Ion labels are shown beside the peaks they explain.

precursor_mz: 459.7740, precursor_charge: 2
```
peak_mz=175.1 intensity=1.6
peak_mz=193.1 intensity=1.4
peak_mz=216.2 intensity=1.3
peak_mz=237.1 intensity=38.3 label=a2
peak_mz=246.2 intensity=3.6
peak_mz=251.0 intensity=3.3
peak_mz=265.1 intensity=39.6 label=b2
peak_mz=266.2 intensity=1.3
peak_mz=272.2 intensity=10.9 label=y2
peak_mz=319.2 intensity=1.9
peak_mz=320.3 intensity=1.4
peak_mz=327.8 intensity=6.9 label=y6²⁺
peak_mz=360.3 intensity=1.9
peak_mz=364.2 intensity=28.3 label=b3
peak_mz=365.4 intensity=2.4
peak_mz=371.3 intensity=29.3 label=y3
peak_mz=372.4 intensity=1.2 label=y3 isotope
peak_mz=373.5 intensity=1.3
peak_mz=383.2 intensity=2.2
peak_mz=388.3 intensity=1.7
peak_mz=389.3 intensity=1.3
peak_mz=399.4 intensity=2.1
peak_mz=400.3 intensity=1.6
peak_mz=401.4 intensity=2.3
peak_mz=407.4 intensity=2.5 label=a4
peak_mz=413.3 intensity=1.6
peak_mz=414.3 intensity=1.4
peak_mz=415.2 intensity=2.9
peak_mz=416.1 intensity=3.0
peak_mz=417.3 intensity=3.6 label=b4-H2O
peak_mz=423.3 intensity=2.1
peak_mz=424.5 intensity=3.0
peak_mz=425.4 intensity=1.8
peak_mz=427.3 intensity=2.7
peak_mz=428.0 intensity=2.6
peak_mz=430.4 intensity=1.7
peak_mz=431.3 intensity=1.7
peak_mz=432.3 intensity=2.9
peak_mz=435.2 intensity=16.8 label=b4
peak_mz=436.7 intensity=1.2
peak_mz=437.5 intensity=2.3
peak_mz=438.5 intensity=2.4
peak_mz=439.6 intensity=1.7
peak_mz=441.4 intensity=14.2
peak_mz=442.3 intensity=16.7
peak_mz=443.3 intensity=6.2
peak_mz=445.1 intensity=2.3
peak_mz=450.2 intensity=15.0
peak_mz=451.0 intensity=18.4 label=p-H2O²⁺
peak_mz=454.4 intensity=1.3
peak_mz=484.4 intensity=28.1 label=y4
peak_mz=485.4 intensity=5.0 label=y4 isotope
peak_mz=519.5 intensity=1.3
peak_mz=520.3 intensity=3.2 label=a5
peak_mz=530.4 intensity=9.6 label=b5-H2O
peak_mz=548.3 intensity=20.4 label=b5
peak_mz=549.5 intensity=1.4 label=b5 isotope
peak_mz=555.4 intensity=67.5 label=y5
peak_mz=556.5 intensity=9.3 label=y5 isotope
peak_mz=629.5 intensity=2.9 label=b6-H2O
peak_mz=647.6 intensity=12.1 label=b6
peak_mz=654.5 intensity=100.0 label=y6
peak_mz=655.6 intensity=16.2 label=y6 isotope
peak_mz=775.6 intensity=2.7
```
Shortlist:
#1 TYVALVPR (prob. 99%)
PTMs: none | Elemental formula: C43H71N11O11 | Precursor mass error: -0.0 ppm | Share of listed intensity explained: 79% | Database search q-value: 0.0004 | Taxon: Butyrivibrio fibrisolvens

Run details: Proteins were cut into peptides with trypsin. Precursor fragmentation: CID. Fragment m/z values are accurate only to about 0.5.